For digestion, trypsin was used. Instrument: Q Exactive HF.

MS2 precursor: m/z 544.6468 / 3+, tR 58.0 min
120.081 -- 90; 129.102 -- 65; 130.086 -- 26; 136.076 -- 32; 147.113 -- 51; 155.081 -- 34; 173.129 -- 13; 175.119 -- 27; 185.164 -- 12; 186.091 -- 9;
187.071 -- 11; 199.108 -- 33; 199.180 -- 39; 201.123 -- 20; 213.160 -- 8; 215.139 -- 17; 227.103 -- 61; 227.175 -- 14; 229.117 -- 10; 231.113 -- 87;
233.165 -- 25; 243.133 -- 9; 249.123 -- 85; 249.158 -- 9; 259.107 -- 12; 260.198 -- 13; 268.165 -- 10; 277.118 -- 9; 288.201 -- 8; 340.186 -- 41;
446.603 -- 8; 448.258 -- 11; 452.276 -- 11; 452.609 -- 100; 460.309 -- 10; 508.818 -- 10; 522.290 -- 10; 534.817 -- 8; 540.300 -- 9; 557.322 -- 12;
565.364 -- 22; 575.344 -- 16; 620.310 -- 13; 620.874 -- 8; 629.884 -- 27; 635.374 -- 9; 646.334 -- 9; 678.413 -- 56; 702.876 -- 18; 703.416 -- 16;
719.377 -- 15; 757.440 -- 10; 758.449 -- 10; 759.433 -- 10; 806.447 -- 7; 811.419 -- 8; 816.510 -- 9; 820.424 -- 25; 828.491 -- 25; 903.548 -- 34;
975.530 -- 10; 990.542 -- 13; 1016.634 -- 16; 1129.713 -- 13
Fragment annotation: 147.113 y1 | 260.198 y2 | 460.309 y4 | 575.344 y5 | 816.510 y7 | 903.548 y8 | 452.276 y8++ | 1016.634 y9 | 508.818 y9++ | 1129.713 y10 | 565.364 y10++ | 629.884 y11++ | 678.413 y12++ | 452.609 y12+++ | 277.118 b2 | 129.102 y1-H2O | 130.086 y1-NH3 | 557.322 y5-H2O | 620.874 y11-H2O++ | 259.107 b2-H2O | 249.123 a2 | 340.186 int. PEL | 540.300 int. PELLS | 120.081 F immonium
Likeliest peptide: EFPELLSIKDSLIK
Confidence: 50%
Not ruled out: EFPELLSIKDSIIK, probability 50%
Measured neutral mass: 1630.919 Da